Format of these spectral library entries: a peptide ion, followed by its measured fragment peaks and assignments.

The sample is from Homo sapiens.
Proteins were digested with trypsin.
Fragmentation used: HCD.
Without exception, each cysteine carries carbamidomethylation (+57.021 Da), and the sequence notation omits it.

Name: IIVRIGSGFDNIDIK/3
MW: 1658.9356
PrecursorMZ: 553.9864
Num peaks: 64
110.0720 3
120.0810 30 immonium F
129.1024 32 y1-H2O
130.0863 21 y1-NH3
136.0762 2
147.1128 41 y1
177.1021 3
183.1133 2
185.1649 2
199.1806 100 a2
200.1395 2 internal NI-CO
201.1233 7 internal ID-CO
227.1753 18 b2
228.1345 4 internal NI
229.1186 2 internal ID
230.0769 5 internal DN
239.1504 11
242.1859 12 y2-H2O
256.1766 7 internal VR
260.1968 75 y2
343.1609 9 internal DNI
369.2608 7 internal IVR
375.2241 15 y3
454.9724 7
458.1895 6 internal DNID
464.9666 4
470.3349 2
482.3447 6 b4
488.3105 4 y4
490.9581 4
513.3143 4
570.3367 5
585.3262 3 y5-NH3
587.3618 2
587.7961 4
602.3525 16 y5
652.4514 4 b6
667.8524 3 y12^2+
683.4227 4
689.4120 5
700.3605 2
708.3845 3 y13-H2O^2+
717.3886 53
739.4766 4 b7
768.5084 3 a8
773.9334 12 y14^2+
796.5040 15 b8
832.4327 27
864.4489 2 y7
899.5577 2
929.4500 3
945.5185 7
946.4797 17
1031.5706 7
1059.5649 9
1075.5234 6
1076.5500 3
1144.6541 3 a11
1156.5770 3
1157.5636 3
1172.6473 4 b11
1174.5850 65
1270.6533 3
1287.6693 27
P(correct): 0.99

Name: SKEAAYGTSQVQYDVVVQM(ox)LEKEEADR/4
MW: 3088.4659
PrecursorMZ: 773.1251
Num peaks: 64
129.1022 15
136.0756 40 immonium Y
175.1187 18 y1
216.0978 15 internal SQ
216.1337 13 b2
228.1338 17 internal QV
279.0970 7 internal YD
314.1705 7 internal DVV
361.1833 9 y3
378.1657 10 internal YDV
407.1523 6 internal QYD
416.2136 12 b4
439.2054 6 b9-H2O^2+
477.2328 8 internal YDVV
487.2504 22 b5
489.1945 6
490.2249 9 y4
503.2348 9 b10-H2O^2+
506.2230 6 internal VQYD
512.2410 8 b10^2+
547.7766 8
561.7748 9 b11^2+
616.7993 6 b12-H2O^2+
619.2659 10 y5
624.2830 9 y10-NH3^2+
625.8027 6 b12^2+
632.7955 11 y10^2+
650.3163 32 b6
682.3281 36 y11^2+
699.8631 12 y12-CH4SO^2+
707.3336 15 b7
731.8616 51 y12^2+
747.3585 13 y6
749.3967 10 y13-CH4SO^2+
781.3965 35 y13^2+
790.3722 10 b8-H2O
806.9095 16 y14-CH4SO^2+
808.3818 18 b8
838.9097 67 y14^2+
876.4060 9 y7
877.4063 9 b9-H2O
888.4438 25 y15-CH4SO^2+
895.4127 9 b9
920.4419 100 y15^2+
943.9648 12
952.4736 16 y16-CH4SO^2+
959.4802 6
975.4701 10 y16-H2O^2+
975.9596 31 y16-NH3^2+
984.4720 56 y16^2+
989.4861 11 y8
1002.0023 6 y17-CH4SO^2+
1005.4625 10 b10-H2O
1016.4920 7
1023.4735 33 b10
1034.0054 26 y17^2+
1072.5228 7 y9-CH4SO
1098.5295 7 b20-H2O^2+
1122.5428 20 b11
1136.5181 7 y9
1250.6089 9 b12
1264.5901 12 y10
1299.6515 6 y11-CH4SO
1363.6504 10 y11
P(correct): 0.99

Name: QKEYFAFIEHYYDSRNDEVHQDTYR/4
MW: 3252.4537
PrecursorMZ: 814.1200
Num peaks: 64
110.0718 34 immonium H
120.0812 39 immonium F
129.1026 54
136.0760 17 immonium Y
175.1192 18 y1
191.1182 9 internal FA-CO
219.1130 14 internal FA
222.1241 29
239.1506 42 b2-H2O
240.1341 36 b2-NH3
249.0987 12
265.1183 16 internal TY
283.1445 13 internal YF-CO
293.1134 9 internal EY
301.1306 10 internal HY
311.1392 9 internal YF
351.1661 20
366.1815 8 internal FAF
369.1777 18 b3-NH3
382.1772 9 internal YFA
387.2040 11
410.1919 18 y6^2+
422.1667 9
439.2307 77 y3
473.2111 18 internal DSRN
493.2097 9
504.2467 9
507.2348 9 y12^3+
532.2399 12 b4-NH3
554.2573 17 y4
638.3143 9 b10-H2O^2+
651.3182 10
682.3155 32 y5
699.9745 17 y16^3+
700.3090 24 y16^3+ isotope
749.3640 9 b6-H2O
751.8355 10 y12-NH3^2+
760.3489 100 y12^2+
809.8723 14 prec-NH3^4+
810.1213 24 prec-NH3^4+ isotope
819.3757 18 y6
830.0358 14
853.3823 12 y20^3+
896.4313 13 b7-H2O
897.4206 11 b7-NH3
899.3950 32 y14^2+
902.4078 13 y21^3+
918.4459 15 y7
957.0974 13
968.4124 8
972.4240 10
980.9272 52 y15^2+
994.1085 11
1009.5256 9
1040.4594 10 y16-H2O^2+
1047.4866 30 y8
1049.4584 47 y16^2+
1081.4647 9
1104.9722 8 y17-H2O^2+
1113.9762 23 y17^2+
1138.5624 10 b9-H2O
1170.5160 11 y18^2+
1244.0560 8 y19^2+
1279.5709 10 y20^2+
P(correct): 0.99